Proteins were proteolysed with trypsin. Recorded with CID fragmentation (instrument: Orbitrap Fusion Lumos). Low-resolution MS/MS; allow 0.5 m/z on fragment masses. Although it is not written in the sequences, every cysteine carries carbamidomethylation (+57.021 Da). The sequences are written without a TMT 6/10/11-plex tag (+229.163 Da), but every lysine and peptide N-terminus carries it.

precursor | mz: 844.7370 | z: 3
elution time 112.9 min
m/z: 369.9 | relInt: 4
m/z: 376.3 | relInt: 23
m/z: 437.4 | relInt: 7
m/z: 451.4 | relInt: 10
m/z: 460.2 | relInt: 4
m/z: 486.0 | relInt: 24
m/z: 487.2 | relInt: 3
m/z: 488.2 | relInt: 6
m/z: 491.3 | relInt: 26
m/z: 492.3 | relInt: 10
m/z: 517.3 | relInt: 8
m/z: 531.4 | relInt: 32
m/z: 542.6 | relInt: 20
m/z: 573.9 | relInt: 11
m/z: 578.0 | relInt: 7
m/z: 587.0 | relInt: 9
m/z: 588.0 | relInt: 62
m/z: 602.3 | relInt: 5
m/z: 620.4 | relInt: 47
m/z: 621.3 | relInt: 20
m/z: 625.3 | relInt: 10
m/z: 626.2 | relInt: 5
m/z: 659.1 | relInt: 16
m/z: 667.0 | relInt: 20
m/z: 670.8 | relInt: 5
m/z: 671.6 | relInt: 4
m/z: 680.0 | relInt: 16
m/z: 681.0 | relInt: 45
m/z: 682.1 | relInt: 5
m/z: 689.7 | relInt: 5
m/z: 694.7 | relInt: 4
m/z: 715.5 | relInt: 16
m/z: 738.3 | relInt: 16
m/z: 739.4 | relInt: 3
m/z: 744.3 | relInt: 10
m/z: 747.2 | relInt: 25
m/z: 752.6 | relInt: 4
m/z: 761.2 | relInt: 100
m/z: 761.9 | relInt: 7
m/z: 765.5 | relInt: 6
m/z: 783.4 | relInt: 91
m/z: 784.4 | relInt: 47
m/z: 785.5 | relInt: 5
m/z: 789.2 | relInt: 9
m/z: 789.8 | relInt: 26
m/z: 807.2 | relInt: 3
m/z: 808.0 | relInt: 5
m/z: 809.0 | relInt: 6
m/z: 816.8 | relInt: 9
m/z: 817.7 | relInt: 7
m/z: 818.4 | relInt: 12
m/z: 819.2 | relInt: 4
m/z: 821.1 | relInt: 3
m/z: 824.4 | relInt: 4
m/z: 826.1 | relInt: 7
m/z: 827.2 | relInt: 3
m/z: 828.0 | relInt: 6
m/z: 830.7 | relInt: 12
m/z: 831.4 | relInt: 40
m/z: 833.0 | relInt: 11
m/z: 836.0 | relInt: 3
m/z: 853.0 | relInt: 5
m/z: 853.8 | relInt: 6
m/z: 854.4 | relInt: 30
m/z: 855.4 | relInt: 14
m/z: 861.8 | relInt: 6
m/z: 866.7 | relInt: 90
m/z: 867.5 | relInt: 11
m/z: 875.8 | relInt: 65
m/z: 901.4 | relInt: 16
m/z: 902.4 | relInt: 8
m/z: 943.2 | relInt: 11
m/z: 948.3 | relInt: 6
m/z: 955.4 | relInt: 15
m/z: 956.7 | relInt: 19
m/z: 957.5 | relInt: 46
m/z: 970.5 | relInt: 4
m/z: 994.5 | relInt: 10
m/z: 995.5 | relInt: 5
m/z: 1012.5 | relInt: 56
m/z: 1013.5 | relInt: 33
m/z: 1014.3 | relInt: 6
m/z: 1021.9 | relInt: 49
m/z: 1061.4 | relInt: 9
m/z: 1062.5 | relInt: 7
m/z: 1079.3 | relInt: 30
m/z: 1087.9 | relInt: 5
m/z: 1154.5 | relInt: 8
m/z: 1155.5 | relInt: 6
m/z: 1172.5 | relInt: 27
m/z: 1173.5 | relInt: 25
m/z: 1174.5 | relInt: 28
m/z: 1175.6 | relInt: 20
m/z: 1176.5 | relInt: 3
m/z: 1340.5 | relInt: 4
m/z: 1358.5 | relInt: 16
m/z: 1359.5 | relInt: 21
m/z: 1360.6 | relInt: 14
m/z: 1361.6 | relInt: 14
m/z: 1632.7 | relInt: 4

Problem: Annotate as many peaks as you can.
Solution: 761.2 b9(2+), 783.4 y4, 875.8 b12(2+), 588.0 b7(2+), 1012.5 y7, 1021.9 b14(2+), 620.4 y3, 784.4 y4 iso1, 681.0 b8(2+), 1013.5 y7 iso1, 531.4 b6(2+), 1079.3 b15(2+), 854.4 y5, 1174.5 b7, 1172.5 y8, 491.3 y2, 789.8 b10(2+), 1173.5 y8 iso1, 376.3 y1, 1175.6 b7 iso1, 621.3 y3 iso1, 1358.5 y9, 901.4 b5, 680.0 y9(2+), 738.3 b4, 955.4 y6, 855.4 y5 iso1, 625.3 b3, 451.4 b5(2+), 492.3 y2 iso1, 994.5 y7-H2O, 587.0 y8(2+), 816.8 y11(2+), 1061.4 b6, 902.4 b5 iso1, 1062.5 b6 iso1, 488.2 b2, 626.2 b3 iso1, 670.8 y9-H2O(2+), 602.3 y3-H2O, 460.2 a2, 739.4 b4 iso1

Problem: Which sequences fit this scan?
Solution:
- EEHLYCIWCGTAYEDK (confidence 0.99)